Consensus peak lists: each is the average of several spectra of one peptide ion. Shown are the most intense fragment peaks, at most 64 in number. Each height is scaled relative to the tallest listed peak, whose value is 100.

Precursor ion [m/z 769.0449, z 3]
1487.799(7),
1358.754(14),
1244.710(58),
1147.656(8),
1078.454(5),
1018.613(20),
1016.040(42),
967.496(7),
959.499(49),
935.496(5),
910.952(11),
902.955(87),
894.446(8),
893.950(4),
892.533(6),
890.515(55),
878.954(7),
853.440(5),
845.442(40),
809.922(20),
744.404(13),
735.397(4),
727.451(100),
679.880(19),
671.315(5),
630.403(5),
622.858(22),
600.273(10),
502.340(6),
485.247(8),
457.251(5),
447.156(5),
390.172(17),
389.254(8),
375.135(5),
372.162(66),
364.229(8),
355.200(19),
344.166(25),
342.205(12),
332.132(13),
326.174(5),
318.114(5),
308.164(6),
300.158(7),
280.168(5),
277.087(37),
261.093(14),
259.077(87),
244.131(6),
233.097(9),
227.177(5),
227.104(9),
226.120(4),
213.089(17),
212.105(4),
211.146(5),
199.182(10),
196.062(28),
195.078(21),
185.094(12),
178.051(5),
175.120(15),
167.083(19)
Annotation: 175.120 is y1 | 389.254 is y3 | 502.340 is y4 | 630.403 is y5 | 727.451 is y6 | 364.229 is y6 2+ | 890.515 is y7 | 1018.613 is y8 | 1147.656 is y9 | 1244.710 is y10 | 622.858 is y10 2+ | 1358.754 is y11 | 679.880 is y11 2+ | 1487.799 is y12 | 744.404 is y12 2+ | 853.440 is y14 2+ | 910.952 is y15 2+ | 967.496 is y16 2+ | 259.077 is b2 | 372.162 is b3 | 485.247 is b4 | 600.273 is b5 | 671.315 is b6 | 735.397 is y12-H2O 2+ | 878.954 is y15-CH4SO 2+ | 935.496 is y16-CH4SO 2+ | 195.078 is b2-CH4SO | 308.164 is b3-CH4SO | 344.166 is a3 | 457.251 is a4 | 199.182 is LL-CO internal | 212.105 is NP internal | 226.120 is PQ internal | 227.104 is PE internal | 227.177 is LL internal | 277.087 is M[Oxidation]E internal | 300.158 is LDA internal | 342.205 is LLD internal | 355.200 is PEK internal
Best candidate: E[Glu->pyro-Glu]M[Oxidation]LLDAM[Oxidation]ENPEKYPQLTIR
Reliability: confident, 99%
Formula: C100H161N25O33S2
Monoisotopic mass: 2304.1130 Da
Intensity explained: 63%
Backbone bonds with an ion: 16 of 18
Protein match: Formate acetyltransferase 1 (pflB, P09373)
Protein's organism: Escherichia coli

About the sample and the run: The sample originates from Escherichia coli. Frag. method: HCD.